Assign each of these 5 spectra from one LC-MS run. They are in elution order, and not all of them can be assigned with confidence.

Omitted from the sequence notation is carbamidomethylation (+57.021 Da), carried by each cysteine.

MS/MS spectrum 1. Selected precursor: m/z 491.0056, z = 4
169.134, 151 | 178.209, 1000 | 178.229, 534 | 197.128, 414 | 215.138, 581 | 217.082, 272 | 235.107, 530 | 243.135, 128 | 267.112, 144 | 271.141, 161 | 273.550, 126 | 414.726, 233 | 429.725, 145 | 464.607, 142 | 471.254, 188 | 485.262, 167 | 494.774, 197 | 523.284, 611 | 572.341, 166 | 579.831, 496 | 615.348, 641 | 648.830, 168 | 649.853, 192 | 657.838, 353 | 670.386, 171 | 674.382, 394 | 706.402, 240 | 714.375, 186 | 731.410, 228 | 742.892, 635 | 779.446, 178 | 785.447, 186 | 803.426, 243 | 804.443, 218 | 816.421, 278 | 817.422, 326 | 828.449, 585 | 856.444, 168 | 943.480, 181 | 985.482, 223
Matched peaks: y7 856.44, y8 985.48, y10++ 657.84, y11++ 714.38, y12++ 742.89, y13++ 816.42, b2 215.14, y10-H2O++ 648.83, b2-H2O 197.13
Proposed peptide: LTDFGLSK(gg)ESIDHEKK, fairly confident, 85%; alternatively something unlisted, doubtful, 15%
Calculated monoisotopic mass: 1959.9902 Da | Taxon: Homo sapiens

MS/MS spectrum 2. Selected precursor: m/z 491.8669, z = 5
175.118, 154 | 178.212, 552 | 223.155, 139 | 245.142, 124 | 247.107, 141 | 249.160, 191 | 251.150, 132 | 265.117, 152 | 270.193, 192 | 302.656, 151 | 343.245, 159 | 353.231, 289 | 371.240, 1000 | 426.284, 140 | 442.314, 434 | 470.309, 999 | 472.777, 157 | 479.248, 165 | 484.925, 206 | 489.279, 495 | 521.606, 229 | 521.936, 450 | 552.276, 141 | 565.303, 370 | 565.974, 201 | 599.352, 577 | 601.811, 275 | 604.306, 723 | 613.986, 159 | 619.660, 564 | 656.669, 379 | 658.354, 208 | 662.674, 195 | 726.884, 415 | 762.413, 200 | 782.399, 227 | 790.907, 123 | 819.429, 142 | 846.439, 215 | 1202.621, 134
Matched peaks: no assignments
Proposed peptide: no peptide assigned

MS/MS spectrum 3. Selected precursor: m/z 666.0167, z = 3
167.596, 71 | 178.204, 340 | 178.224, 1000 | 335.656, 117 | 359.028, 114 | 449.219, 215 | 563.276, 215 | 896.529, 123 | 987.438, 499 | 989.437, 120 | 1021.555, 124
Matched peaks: y8 987.44, b7 896.53
Proposed peptide: IAK(gg)EIQVIPLQRDDED, tentative, 60%; alternatively something unlisted, tentative, 40%

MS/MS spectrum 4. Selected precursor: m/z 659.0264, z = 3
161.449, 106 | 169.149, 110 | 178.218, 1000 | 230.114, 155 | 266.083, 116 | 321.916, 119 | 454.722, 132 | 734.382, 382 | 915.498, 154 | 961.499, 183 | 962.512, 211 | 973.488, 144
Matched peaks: y8 734.38, y10 961.50, b8 915.50
Proposed peptide: LSKNEVLMVNIGSLSTGGR, tentative, 60%; alternatively something unlisted, tentative, 40%

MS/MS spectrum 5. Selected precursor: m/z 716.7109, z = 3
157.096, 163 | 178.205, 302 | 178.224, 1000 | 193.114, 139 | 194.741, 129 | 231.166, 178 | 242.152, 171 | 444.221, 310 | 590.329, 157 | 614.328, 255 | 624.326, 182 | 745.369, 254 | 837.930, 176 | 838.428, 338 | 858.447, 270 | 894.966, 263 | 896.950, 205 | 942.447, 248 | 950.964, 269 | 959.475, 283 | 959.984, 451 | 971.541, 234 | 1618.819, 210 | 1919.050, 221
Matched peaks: y2 231.17, y16++ 858.45, b2 157.10, b16++ 837.93, b17++ 894.97, b18++ 959.48, b18-NH3++ 950.96, b16++ iso1 838.43, b18++ iso1 959.98
Proposed peptide: VGEFSGANKEKLEATINELV, fairly confident, 90%
Calculated monoisotopic mass: 2147.1110 Da | Taxon: Homo sapiens

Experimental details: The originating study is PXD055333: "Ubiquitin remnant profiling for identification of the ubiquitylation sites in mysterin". Origin (species): Homo sapiens. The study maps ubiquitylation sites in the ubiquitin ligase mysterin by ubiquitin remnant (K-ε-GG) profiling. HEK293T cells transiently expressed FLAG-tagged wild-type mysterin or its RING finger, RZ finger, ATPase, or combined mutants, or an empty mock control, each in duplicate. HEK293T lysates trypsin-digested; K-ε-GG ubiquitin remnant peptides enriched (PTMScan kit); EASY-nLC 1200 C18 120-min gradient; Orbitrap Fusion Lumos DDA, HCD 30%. Sample details: strain: HEK293T; material: cells; genotype: mysterin RZ finger mutant (H4509A) overexpression; extract: K-ε-GG ubiquitin remnant peptide enrichment. Protease used: trypsin. The measurements used Orbitrap Fusion Lumos as the mass spectrometer and HCD for fragmentation.